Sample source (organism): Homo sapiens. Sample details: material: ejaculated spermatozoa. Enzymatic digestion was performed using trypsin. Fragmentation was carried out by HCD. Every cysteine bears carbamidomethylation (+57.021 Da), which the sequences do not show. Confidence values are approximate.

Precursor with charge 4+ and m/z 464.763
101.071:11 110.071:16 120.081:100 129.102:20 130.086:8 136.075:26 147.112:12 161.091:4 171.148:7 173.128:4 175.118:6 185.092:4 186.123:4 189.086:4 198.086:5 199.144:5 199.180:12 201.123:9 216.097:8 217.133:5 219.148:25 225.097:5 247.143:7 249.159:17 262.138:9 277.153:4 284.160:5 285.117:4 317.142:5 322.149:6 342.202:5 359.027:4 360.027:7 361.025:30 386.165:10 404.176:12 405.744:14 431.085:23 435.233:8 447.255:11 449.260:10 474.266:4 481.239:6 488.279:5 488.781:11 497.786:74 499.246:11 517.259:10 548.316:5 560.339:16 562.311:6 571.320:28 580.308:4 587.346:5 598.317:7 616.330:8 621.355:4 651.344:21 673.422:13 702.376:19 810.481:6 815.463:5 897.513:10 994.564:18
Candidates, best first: {"TSQSLVVFPSHLLGKDK": 0.99}
Chemical formula: C84H138N22O25
Calculated mass: 1855.0203 Da
Backbone bonds with an ion: 14 of 16
Fragment matches:
101.071,imm Q
110.071,imm H
120.081,imm F
129.102,y(1)-18
130.086,y(1)-17
147.112,y(1)
161.091,a(2)
171.148,internal-VV-28
173.128,internal-SL-28
185.092,internal-PS
186.123,internal-GK
189.086,b(2)
198.086,internal-SQ-18
199.144,internal-VV
201.123,internal-SL
216.097,internal-SQ
219.148,internal-VF-28
225.097,internal-SH
247.143,internal-VF
262.138,y(2)
317.142,b(3)
322.149,internal-PSH
386.165,b(4)-18
404.176,b(4)
405.744,y(7)^2
435.233,internal-PSHL
447.255,y(4)
449.260,y(8)^2
488.781,y(9)-18^2
497.786,y(9)^2
499.246,b(5)-18
517.259,b(5)
548.316,internal-PSHLL
560.339,y(5)
562.311,y(10)-18^2
571.320,y(10)^2
598.317,b(6)-18
616.330,b(6)
673.422,y(6)
810.481,y(7)
897.513,y(8)
994.564,y(9)